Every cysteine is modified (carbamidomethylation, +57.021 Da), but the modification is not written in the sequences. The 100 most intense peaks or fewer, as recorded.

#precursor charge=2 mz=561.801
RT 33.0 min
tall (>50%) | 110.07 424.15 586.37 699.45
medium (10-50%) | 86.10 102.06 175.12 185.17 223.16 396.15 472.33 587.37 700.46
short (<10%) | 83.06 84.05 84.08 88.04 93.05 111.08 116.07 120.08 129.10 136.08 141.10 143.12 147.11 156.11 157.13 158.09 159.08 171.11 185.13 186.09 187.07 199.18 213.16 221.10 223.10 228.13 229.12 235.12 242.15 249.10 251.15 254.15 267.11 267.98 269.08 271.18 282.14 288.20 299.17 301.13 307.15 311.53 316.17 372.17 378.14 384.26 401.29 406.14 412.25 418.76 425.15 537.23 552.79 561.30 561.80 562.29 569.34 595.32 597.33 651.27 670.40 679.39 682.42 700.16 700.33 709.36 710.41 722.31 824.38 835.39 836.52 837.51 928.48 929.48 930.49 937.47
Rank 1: [Formyl]-EEHINALIR
Posterior probability: 85%
Theoretical neutral mass: 1121.5829 Da | Explained intensity: 82% | From protein: 60S ribosomal protein L7 (SMACR_02108, A0A8S8ZG88) | Taxon: Sordaria macrospora | Observed mass: 1121.587 Da
Annotation:
m/z 110.07: H immonium
m/z 586.37: y5
m/z 424.15: b3
m/z 699.45: y6
m/z 86.10: L/I immonium
m/z 175.12: y1
m/z 396.15: a3
m/z 102.06: E immonium
m/z 472.33: y4
m/z 700.46: y6 13C
m/z 223.16: int HI-CO
m/z 587.37: y5 13C
m/z 406.14: b3-H2O
m/z 722.31: b6
m/z 299.17: int INA
m/z 271.18: y2-NH3
m/z 836.52: y7
m/z 401.29: y3
m/z 561.80: precursor++
m/z 425.15: b3 13C
m/z 537.23: b4
m/z 418.76: y7++
m/z 249.10: int EH-H2O
m/z 651.27: b5
m/z 267.11: int EH
m/z 569.34: y5-NH3
m/z 251.15: int HI
m/z 288.20: y2
m/z 384.26: y3-NH3
m/z 158.09: y1-NH3
m/z 84.05: E-H2O immonium
m/z 412.25: int INAL
m/z 186.09: int NA
m/z 269.08: b2-H2O
m/z 552.79: precursor-H2O++
m/z 185.13: int AL
m/z 111.08: H immonium 13C
m/z 835.39: b7
m/z 157.13: int AL-CO
m/z 682.42: y6-NH3
m/z 228.13: int IN

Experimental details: organism=Sordaria macrospora. Recorded for this sample: genotype: wild type; medium: SWG medium. Digestion of the proteins employed trypsin. The measurements used Q Exactive HF as the mass spectrometer and HCD for fragmentation.